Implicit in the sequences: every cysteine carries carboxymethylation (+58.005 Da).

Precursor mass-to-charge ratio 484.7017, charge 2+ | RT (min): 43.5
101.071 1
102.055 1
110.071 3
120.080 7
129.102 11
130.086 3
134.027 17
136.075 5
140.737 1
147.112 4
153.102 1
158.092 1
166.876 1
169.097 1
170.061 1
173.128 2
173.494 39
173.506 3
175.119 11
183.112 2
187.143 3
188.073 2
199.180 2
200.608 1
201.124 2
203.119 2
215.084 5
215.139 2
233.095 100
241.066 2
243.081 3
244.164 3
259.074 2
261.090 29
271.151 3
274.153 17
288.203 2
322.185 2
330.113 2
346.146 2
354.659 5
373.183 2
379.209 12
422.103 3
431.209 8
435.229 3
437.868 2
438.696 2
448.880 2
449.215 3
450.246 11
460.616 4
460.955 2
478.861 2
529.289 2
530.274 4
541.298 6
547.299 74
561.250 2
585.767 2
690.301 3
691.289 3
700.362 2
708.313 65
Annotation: [(175.119, "y1 +R"), (322.185, "y2 +F"), (379.209, "y3 +G"), (450.246, "y4 +A"), (547.299, "y5 +P"), (274.153, "y5 2+"), (708.313, "y6 +C"), (354.659, "y6 2+"), (261.090, "b2 +CV"), (422.103, "b3 +C"), (158.092, "y1-NH3"), (530.274, "y5-NH3"), (691.289, "y6-NH3"), (346.146, "y6-NH3 2+"), (243.081, "b2-H2O"), (134.027, "a1"), (233.095, "a2"), (169.097, "int PA"), (259.074, "int CP"), (330.113, "int CPA"), (120.080, "imm F")]
Interpretation: CVCPAGFR
How sure: 99%
Modified residues: only the fixed ones
Chemical formula: C40H61N11O13S2
Monoisotopic mass: 967.3892 Da
Mass error: -0.3 ppm
Observed mass: 967.389 Da

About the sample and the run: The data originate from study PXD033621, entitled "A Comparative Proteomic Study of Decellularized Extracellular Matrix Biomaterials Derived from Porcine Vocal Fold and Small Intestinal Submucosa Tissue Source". This one is from Sus scrofa. Recorded for this sample: material: vocal fold; treatment: decellularized. Proteolytic enzyme: trypsin. Acquisition instrument: Orbitrap Fusion.